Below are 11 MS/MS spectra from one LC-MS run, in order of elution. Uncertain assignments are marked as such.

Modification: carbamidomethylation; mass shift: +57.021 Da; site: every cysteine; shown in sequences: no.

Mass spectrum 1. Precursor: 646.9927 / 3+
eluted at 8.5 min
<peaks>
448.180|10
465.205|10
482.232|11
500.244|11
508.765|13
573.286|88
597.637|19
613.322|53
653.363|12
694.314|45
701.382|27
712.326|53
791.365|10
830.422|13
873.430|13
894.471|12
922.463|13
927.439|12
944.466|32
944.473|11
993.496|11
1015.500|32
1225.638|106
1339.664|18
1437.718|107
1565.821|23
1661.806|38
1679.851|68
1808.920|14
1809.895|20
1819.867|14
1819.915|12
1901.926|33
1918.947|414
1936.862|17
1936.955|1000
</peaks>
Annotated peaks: no assignments
Assignment: unidentified
Part of the spectrum fits: EQNKPDPLANEKPAEEK, charge 3, m/z 646.32; its peaks: 500.244 -> b4 | 573.286 -> y5 | 701.382 -> y6 | 712.326 -> b6 | 830.422 -> y7 | 922.463 -> b8 | 944.466 -> y8 | 993.496 -> b9 | 1015.500 -> y9 | 1225.638 -> y11 | 1437.718 -> y13 | 1565.821 -> y14 | 1661.806 -> b15 | 1679.851 -> y15

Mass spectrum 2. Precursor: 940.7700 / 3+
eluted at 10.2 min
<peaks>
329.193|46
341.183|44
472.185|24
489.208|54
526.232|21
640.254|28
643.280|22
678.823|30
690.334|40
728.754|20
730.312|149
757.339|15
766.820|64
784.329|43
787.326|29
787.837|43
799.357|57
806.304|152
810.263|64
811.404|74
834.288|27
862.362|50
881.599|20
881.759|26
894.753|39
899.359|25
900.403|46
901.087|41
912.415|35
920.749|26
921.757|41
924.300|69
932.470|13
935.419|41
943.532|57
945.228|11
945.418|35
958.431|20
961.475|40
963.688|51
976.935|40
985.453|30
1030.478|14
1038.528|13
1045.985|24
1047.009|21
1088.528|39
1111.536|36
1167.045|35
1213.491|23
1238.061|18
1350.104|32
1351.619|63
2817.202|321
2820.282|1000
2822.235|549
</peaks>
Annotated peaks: no assignments
Assignment: no reliable match

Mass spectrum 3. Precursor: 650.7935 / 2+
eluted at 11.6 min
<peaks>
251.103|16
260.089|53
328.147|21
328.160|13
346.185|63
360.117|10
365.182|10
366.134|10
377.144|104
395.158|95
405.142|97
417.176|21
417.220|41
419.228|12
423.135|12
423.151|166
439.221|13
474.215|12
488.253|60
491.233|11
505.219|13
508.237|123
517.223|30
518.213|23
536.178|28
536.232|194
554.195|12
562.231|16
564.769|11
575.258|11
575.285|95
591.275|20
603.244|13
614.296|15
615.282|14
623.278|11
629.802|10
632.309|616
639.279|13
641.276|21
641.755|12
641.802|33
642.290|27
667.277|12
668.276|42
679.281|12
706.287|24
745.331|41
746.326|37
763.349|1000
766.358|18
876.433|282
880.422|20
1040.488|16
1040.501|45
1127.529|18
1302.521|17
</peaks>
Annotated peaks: no assignments
Assignment: unknown
Part of the spectrum fits: GDSYIMGSAANGR, charge 2, m/z 649.79; its peaks: 260.089 -> b3 | 346.185 -> y3 | 417.220 -> y4 | 423.151 -> b4 | 536.232 -> b5 | 632.309 -> y7 | 667.277 -> b6 | 763.349 -> y8 | 876.433 -> y9

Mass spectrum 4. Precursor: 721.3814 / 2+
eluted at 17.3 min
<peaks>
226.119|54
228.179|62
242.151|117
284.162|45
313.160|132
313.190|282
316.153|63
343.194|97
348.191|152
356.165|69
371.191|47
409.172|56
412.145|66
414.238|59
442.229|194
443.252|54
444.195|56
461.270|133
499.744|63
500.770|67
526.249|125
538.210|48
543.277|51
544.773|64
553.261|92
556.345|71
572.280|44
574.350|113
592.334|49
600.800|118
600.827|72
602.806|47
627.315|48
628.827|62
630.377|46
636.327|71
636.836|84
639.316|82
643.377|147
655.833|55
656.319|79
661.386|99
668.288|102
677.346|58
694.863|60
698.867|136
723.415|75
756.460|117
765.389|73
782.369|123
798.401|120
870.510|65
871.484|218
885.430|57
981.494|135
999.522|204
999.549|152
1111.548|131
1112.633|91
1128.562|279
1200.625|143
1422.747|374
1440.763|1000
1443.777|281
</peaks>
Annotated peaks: no assignments
Assignment: unassigned

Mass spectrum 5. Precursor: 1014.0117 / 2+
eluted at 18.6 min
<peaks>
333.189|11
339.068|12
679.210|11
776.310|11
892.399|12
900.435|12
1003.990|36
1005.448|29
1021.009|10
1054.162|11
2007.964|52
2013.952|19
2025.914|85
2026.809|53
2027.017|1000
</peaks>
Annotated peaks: no assignments
Assignment: unassigned

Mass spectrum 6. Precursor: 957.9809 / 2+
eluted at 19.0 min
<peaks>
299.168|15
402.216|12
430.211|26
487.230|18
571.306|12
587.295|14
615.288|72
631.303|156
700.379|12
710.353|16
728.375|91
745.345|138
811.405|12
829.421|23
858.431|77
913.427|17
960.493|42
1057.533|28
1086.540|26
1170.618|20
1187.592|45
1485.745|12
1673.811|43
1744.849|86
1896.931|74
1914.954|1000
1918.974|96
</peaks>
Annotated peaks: 1914.954 -> p | 1744.849 -> y16 | 858.431 -> y7 | 1673.811 -> y15 | 1057.533 -> b11
Assignment: GLADTALKTADSGYM(+15.99)TRK, probability 45%

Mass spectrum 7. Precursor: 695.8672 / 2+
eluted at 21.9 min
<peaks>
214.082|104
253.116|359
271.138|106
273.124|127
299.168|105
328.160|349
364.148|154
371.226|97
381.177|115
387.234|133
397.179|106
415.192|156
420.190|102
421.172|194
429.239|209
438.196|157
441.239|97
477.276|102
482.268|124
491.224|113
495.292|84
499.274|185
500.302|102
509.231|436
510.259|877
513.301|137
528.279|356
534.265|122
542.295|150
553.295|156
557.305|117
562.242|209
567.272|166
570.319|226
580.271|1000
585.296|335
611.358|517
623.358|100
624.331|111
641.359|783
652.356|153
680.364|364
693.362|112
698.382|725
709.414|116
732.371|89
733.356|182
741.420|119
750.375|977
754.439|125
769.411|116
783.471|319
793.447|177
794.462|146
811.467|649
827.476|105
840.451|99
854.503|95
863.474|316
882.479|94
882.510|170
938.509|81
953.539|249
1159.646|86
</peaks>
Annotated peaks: no assignments
Assignment: not identified

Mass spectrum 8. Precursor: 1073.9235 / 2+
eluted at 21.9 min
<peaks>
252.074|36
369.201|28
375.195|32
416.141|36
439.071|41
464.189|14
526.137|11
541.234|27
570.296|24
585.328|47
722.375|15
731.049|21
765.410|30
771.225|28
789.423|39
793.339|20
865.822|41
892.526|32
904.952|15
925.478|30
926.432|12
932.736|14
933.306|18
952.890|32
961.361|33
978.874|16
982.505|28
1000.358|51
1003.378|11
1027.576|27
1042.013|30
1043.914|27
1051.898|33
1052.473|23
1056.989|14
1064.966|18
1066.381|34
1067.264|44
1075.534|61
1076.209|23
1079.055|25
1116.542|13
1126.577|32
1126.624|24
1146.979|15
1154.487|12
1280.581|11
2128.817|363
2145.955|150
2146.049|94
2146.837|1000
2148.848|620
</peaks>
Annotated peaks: no assignments
Assignment: unknown

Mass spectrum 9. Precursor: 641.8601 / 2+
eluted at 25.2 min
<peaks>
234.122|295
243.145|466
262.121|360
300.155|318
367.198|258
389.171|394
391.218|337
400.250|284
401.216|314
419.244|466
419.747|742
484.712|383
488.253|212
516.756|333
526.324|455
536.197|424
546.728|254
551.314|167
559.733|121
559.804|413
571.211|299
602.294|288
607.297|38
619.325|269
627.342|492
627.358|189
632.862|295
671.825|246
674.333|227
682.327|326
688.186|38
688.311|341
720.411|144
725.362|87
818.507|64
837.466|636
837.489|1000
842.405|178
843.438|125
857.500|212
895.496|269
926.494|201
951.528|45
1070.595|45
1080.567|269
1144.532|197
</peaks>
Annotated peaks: 837.489 -> y7 | 627.342 -> y5 | 419.244 -> y7^2 | 632.862 -> p-H2O^2 | 367.198 -> y3 | 951.528 -> y8
Assignment: ALFNPLFLYGK, probability 70%

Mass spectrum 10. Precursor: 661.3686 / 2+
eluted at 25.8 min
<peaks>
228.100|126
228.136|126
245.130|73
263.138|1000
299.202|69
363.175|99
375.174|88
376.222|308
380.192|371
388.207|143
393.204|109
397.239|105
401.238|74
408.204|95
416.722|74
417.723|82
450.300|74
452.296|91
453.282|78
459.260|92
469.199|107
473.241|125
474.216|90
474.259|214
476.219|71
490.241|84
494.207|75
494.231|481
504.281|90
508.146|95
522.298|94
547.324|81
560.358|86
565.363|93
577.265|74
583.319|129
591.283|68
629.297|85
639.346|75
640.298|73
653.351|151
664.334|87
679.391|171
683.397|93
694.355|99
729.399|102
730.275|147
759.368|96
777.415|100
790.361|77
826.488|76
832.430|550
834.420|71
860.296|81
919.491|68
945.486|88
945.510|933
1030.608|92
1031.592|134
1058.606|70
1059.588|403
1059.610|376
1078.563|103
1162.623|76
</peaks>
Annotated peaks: no assignments
Assignment: unknown

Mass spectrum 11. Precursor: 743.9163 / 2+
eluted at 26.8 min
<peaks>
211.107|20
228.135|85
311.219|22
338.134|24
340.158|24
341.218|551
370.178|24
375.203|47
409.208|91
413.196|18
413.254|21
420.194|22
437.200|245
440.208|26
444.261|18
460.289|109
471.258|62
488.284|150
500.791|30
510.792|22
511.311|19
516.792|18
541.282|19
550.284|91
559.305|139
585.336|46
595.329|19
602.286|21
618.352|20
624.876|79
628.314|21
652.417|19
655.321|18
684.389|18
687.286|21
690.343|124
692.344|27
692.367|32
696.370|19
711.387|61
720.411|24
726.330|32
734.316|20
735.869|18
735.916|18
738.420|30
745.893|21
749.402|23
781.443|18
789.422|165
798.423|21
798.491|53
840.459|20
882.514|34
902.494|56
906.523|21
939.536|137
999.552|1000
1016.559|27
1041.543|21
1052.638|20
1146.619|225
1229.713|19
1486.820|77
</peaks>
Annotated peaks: 999.552 -> y9 | 341.218 -> b3 | 1146.619 -> y10 | 789.422 -> y7 | 488.284 -> b4 | 559.305 -> y5 | 690.343 -> y6 | 460.289 -> a4 | 228.135 -> b2 | 1486.820 -> p | 471.258 -> b4-NH3 | 902.494 -> y8 | 375.203 -> int(NIF) | 585.336 -> b5 | 211.107 -> b2-NH3
Assignment: LNIFPIVMPDLSK, probability 98%
From protein: Transcriptional regulator, NifA subfamily, Fis Family (Amuc_0366, B2UMZ9)

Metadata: Sample from Akkermansia muciniphila ATCC BAA-835. The study asks how glycans shape growth and protein expression of Akkermansia muciniphila, Bifidobacterium breve and Bifidobacterium longum in monoculture and pairwise co-culture. Cultures were grown anaerobically for 24 h in BHI base medium alone or with glucose + N-acetylglucosamine, mucin or arabinoxylan, with three biological replicates each, and analysed by label-free proteomics. The sample: strain: ATCC BAA-835; treatment: monoculture; medium: BHI base medium; material: cell pellet; time: 24 h. Digest: trypsin. MS instrument: timsTOF Pro.